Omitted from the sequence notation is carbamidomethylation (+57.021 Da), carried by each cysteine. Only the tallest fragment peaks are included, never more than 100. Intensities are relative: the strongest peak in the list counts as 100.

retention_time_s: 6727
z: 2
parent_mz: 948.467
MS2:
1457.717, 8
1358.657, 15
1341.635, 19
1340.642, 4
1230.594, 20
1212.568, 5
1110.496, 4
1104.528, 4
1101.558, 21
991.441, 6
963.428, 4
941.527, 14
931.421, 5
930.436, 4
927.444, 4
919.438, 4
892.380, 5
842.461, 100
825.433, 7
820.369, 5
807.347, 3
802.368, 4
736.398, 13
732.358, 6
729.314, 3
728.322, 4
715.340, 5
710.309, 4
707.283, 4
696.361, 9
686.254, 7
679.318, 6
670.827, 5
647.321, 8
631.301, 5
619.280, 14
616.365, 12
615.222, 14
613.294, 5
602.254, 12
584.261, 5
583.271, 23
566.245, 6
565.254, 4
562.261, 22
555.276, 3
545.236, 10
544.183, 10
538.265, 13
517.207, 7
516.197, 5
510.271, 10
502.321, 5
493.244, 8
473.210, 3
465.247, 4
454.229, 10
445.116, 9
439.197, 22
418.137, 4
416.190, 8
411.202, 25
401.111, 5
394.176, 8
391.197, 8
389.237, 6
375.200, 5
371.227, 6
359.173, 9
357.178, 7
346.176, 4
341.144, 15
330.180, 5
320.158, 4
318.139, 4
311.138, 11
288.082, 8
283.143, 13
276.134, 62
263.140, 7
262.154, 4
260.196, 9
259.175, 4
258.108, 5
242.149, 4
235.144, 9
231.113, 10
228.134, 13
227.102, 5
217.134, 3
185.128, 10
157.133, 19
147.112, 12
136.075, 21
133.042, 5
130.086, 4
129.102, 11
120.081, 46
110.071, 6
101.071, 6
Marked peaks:
ion	m/z
a2	101.071
immonium F	120.081
y1-18	129.102
y1-17	130.086
immonium C(cam)	133.042
immonium Y	136.075
y1	147.112
int. PE	227.102
int. VQ	228.134
int. YV-28	235.144
int. QE	258.108
y2	260.196
int. YV	263.140
b3	276.134
int. FY-28	283.143
int. FY	311.138
int. PEN	341.144
int. VQE	357.178
y3-18	371.227
y3	389.237
int. YVQ	391.197
a4	411.202
int. QEC	418.137
b4	439.197
int. PENL	454.229
y4	502.321
a5	510.271
int. VQEC	517.207
b5	538.265
int. PENLE	583.271
y5	616.365
y11-18(2+)	670.827
y7-17	825.433
y7	842.461
y8	941.527
y9	1101.558
y10	1230.594
y11-18	1340.642
y11-17	1341.635
y11	1358.657
y12	1457.717
Suggested sequence: GAFYVQECVPENLELK, 99%
Mods: only the fixed ones
Chemical formula: C85H130N20O27S
Matched intensity: 62%
Bond coverage: 12 of 15
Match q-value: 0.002
Measured neutral mass: 1894.919 Da

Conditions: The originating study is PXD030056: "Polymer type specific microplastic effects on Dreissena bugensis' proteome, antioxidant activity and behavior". Sample origin: Dreissena rostriformis bugensis. Recorded for this sample: material: digestive gland. Digest: trypsin. The peptides were measured on Q Exactive HF-X.